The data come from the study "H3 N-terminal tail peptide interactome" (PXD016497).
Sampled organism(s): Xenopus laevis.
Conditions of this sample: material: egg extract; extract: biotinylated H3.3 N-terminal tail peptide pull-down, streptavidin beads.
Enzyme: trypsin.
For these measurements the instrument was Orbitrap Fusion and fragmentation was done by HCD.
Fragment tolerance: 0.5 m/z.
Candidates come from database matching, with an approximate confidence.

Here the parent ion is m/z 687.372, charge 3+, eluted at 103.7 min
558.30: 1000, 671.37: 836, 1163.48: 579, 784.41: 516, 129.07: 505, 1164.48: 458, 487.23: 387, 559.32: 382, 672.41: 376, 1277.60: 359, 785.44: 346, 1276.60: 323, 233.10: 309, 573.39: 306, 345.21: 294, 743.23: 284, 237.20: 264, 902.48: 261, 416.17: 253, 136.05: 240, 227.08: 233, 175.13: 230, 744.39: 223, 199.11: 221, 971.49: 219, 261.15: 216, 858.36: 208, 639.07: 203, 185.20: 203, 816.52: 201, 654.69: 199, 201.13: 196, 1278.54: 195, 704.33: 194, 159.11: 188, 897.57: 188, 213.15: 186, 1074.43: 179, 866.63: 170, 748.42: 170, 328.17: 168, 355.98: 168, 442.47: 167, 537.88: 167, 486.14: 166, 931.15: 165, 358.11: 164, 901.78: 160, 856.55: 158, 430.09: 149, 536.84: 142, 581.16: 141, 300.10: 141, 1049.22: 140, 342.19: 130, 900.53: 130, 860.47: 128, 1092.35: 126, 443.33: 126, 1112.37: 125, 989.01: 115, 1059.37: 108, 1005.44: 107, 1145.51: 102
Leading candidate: KLDEQEDFSAIILAAAGLR, 99%
Modified residues: none
Elemental formula: C91H150N24O30
Explained intensity: 50%
Bond coverage: 13 of 18
Observed mass: 2059.094 Da
Residues whose order the peaks leave open: K1-E4, Q5-E6, G17-L18
Peak labels:
558.30: 1000 (y6+), 671.37: 836 (y7+), 1163.48: 579 (b10+), 784.41: 516 (y8+), 129.07: 505 (?), 1164.48: 458 (b10+ M+1), 487.23: 387 (y5+), 559.32: 382 (y6+ M+1), 672.41: 376 (y7+ M+1), 1277.60: 359 (?), 785.44: 346 (?), 1276.60: 323 (b11+), 233.10: 309 (?), 573.39: 306 (b10-H2O++), 345.21: 294 (y3+), 743.23: 284 (b6+), 237.20: 264 (?), 902.48: 261 (?), 416.17: 253 (y4+), 136.05: 240 (?), 227.08: 233 (?), 175.13: 230 (y1+), 744.39: 223 (?), 199.11: 221 (?), 971.49: 219 (?), 261.15: 216 (?), 858.36: 208 (b7+), 639.07: 203 (b11++), 185.20: 203 (?), 816.52: 201 (?), 654.69: 199 (?), 201.13: 196 (?), 1278.54: 195 (?), 704.33: 194 (?), 159.11: 188 (?), 897.57: 188 (y9+), 213.15: 186 (?), 1074.43: 179 (b9-H2O+), 866.63: 170 (?), 748.42: 170 (?), 328.17: 168 (y3-NH3+), 355.98: 168 (?), 442.47: 167 (?), 537.88: 167 (b9-H2O++), 486.14: 166 (b4+), 931.15: 165 (?), 358.11: 164 (?), 901.78: 160 (?), 856.55: 158 (?), 430.09: 149 (?), 536.84: 142 (?), 581.16: 141 (?), 300.10: 141 (?), 1049.22: 140 (?), 342.19: 130 (?), 900.53: 130 (?), 860.47: 128 (?), 1092.35: 126 (b9+), 443.33: 126 (?), 1112.37: 125 (?), 989.01: 115 (?), 1059.37: 108 (?), 1005.44: 107 (b8+), 1145.51: 102 (b10-H2O+)